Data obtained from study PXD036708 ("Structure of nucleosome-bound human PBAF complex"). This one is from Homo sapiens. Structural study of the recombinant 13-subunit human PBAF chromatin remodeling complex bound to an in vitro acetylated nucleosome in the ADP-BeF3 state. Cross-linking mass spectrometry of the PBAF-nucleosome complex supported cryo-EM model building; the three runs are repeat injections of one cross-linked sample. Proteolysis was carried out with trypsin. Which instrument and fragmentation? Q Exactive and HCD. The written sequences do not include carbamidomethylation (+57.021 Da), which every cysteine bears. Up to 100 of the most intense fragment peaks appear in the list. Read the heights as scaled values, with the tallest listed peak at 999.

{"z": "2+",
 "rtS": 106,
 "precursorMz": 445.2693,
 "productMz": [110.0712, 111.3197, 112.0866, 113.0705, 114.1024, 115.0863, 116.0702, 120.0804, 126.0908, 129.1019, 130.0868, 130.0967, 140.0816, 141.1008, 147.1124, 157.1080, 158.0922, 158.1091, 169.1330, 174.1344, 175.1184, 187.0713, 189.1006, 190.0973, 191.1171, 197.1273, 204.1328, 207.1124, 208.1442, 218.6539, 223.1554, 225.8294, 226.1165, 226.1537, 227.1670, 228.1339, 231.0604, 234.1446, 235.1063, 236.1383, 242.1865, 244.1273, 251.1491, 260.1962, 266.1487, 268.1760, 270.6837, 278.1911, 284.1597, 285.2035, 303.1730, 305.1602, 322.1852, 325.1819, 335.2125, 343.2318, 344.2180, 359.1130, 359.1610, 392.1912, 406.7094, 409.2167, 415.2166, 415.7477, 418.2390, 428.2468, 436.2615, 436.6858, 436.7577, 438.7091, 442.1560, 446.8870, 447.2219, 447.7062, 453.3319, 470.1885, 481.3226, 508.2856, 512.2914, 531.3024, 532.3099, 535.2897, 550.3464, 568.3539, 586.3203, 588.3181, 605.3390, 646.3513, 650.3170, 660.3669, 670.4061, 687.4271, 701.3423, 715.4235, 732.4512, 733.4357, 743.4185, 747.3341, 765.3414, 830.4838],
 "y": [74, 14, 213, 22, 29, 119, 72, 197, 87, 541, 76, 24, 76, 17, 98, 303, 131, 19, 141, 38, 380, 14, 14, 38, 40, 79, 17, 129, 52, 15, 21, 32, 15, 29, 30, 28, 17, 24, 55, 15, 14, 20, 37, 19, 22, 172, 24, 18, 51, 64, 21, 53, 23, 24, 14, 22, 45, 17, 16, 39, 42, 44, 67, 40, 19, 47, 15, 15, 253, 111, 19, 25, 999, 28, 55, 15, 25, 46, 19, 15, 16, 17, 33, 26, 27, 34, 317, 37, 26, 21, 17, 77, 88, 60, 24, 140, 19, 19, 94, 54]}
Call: RKPVSFR 0.99
Modified residues: none; Chemical formula: C40H68N14O9; Error: -6.0 ppm; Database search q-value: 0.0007; Protein match: SWI/SNF complex subunit SMARCC1 (SMARCC1, Q92922); Residues: 291-297; Measured neutral mass: 888.524 Da; Specificity: one end was not made by the enzyme
Fragment assignments: 175.12 [y1 +R], 322.19 [y2 +F], 409.22 [y3 +S], 508.29 [y4 +V], 605.34 [y5 +P], 303.17 [y5++], 733.44 [y6 +K], 285.20 [b2 +RK], 481.32 [b4 +PV], 568.35 [b5 +S], 715.42 [b6 +F], 157.11 [y1-H2O], 158.09 [y1-NH3], 305.16 [y2-NH3], 392.19 [y3-NH3], 588.32 [y5-NH3], 268.18 [b2-NH3], 550.35 [b5-H2O], 687.43 [a6], 436.26 [precursor-H2O++], 436.76 [precursor-NH3++], 266.15 [int. PVS-H2O], 284.16 [int. PVS], 112.09 [imm R-NH3], 120.08 [imm F], 158.11 [y1-H2O isotope]